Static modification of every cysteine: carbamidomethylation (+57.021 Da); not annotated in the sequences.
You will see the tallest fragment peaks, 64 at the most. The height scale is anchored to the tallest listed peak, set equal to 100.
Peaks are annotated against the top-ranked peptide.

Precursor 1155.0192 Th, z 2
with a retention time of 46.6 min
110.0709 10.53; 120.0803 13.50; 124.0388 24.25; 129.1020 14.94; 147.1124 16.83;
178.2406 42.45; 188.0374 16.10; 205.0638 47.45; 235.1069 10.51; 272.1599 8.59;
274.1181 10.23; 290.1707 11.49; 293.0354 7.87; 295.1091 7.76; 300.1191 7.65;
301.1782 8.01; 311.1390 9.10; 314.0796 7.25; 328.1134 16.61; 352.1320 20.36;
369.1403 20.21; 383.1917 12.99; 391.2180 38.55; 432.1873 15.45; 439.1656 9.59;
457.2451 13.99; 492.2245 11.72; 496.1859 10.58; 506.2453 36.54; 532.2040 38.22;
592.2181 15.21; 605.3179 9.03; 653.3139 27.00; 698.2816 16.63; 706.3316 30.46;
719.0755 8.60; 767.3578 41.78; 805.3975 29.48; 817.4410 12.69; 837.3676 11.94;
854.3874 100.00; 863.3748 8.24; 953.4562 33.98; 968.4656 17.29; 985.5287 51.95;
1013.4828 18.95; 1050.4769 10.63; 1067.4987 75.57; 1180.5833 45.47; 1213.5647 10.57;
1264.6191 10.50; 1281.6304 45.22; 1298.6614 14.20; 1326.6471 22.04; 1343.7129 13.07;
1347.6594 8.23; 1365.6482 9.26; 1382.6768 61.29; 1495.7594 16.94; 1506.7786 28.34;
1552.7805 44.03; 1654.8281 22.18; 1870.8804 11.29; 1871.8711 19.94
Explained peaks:
147.1124	y1
290.1707	y2
391.2180	y3
506.2453	y4
653.3139	y5
767.3578	y6
854.3874	y7
953.4562	y8
1067.4987	y9
1180.5833	y10
1281.6304	y11
1382.6768	y12
1495.7594	y13
1552.7805	y14
1870.8804	y17
205.0638	b2
352.1320	b3
439.1656	b4
496.1859	b5
129.1020	y1-H2O
272.1599	y2-H2O
837.3676	y7-NH3
1050.4769	y9-NH3
1365.6482	y12-NH3
432.1873	b5-CH4SO
592.2181	b6-CH4SO
863.3748	b9-CH4SO
235.1069	internal-FS
295.1091	internal-M[+15.9949]F
120.0803	imm. F
1871.8711	y17 13C
ID: GM[+15.9949]FSGCTGLTTLNVSNFDTE[+14.0157]K
Est. probability: 90%
PTMs: oxidation on M2 and methylation on E20; Elemental formula: C97H153N25O36S2; Calculated mass: 2308.0351 Da; Matched intensity: 59%; Precursor neutral mass: 2308.024 Da; Order not fixed by the main ion series: G1-M2, C6-T7

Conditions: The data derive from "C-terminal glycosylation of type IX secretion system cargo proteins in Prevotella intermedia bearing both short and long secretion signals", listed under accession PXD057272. Origin (species): Prevotella intermedia ATCC 25611 = DSM 20706. Sample details: strain: ATCC 25611; medium: brain-heart infusion and tryptic soy broth with hemin, vitamin K and cysteine; time: 24 h growth. Proteins were digested with trypsin. Instrument: Orbitrap Fusion Lumos, HCD.